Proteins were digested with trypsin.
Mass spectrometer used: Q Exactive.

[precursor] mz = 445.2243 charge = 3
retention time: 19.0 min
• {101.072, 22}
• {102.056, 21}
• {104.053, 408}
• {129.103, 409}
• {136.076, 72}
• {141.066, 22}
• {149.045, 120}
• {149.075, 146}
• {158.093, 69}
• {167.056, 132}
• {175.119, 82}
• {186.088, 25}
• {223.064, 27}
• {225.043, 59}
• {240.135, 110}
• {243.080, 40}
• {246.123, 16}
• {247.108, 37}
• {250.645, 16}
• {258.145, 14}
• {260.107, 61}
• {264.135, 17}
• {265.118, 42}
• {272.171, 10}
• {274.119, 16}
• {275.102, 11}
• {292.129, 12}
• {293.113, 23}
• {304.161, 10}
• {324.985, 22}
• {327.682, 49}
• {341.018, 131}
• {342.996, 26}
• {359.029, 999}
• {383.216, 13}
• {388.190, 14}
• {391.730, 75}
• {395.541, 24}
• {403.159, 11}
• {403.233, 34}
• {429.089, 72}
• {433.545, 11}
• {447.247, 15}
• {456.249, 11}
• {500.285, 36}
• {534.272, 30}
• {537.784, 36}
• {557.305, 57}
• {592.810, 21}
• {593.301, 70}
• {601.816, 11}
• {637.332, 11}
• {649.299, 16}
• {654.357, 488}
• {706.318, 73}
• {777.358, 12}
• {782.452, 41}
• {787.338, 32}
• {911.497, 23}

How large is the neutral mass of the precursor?
Subtract 1.00728 from the m/z and multiply the result by 3: 1332.651 Da.

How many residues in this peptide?
Residues: 11.

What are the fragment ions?
Q immonium at 101.072, E immonium at 102.056, M immonium at 104.053, Y immonium at 136.076, y1-NH3 at 158.093, y1 at 175.119, b2-NH3 at 243.080, y4^2 at 250.645, b2 at 260.107, y2 at 304.161, y6^2 at 327.682, y7-NH3^2 at 383.216, y7^2 at 391.730, y3 at 403.233, y8-H2O^2 at 447.247, y8^2 at 456.249, y4 at 500.285, y9^2 at 537.784, y5 at 557.305, y10-H2O^2 at 592.810, y10-NH3^2 at 593.301, y10^2 at 601.816, y6-NH3 at 637.332, y6 at 654.357, b6 at 777.358, y7 at 782.452, y8 at 911.497

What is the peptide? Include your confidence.
MQYEKPGPVER (very strong)

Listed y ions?
y1, y2, y3, y4, y5, y6, y7, y8, y9 and y10.

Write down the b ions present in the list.
b2 and b6.